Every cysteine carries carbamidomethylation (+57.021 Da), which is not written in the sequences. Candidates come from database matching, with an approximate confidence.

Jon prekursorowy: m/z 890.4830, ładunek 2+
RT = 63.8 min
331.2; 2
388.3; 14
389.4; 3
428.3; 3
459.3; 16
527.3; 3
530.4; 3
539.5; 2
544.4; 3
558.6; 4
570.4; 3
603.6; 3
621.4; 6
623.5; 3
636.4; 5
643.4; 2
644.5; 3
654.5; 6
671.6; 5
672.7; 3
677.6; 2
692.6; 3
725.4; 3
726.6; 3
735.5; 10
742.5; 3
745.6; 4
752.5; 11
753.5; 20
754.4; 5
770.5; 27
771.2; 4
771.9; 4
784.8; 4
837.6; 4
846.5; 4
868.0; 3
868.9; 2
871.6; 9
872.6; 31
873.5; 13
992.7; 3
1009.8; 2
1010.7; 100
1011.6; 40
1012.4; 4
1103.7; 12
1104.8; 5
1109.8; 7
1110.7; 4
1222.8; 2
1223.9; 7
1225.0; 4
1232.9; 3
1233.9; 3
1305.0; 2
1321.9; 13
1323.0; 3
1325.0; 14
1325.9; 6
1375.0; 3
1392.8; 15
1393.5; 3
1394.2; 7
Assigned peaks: {"388.3": "y4", "459.3": "y5 +A", "558.6": "y6 +V", "1010.7": "y11", "1223.9": "y13 +NV", "1325.0": "y14 +T", "770.5": "b8", "1222.8": "b13", "1321.9": "b14 +V", "1392.8": "b15 +A", "992.7": "y11-H2O", "539.5": "b6-H2O", "752.5": "b8-H2O", "753.5": "b8-NH3", "1375.0": "b15-H2O", "428.3": "a5", "643.4": "a7", "742.5": "a8", "389.4": "y4 isotope", "754.4": "b8-NH3 isotope", "1011.6": "y11 isotope", "1225.0": "y13 isotope", "1323.0": "b14 isotope", "1325.9": "y14 isotope"}
Suggested sequence: LGEGVTNVPGGQLVAPGSK, secure, 99%
Modifications: none | Chemical formula: C77H130N22O26 | Monoisotopic mass: 1778.9527 Da | Matched intensity: 61% | Bond coverage: 6 of 18 | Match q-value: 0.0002 | Protein: Adventurous gliding motility protein AglU (aglU, Q1D806) | Position in protein: 117-135 | Species: Myxococcus xanthus | Order not shown by the fragments: L1-V5, N7-V8, P9-L13, P16-K19

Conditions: Taxonomy: Myxococcus xanthus DK 1622. Experimental condition: strain: DK1622; material: colony cells from interaction zone; medium: CTT agar (1.5%); pairing: wild type with wild type (non-boundary); genotype: wild type. The digesting enzyme was trypsin. The spectra come from LTQ Orbitrap Velos, and fragmentation was by CID. Fragment tolerance: 0.5 m/z.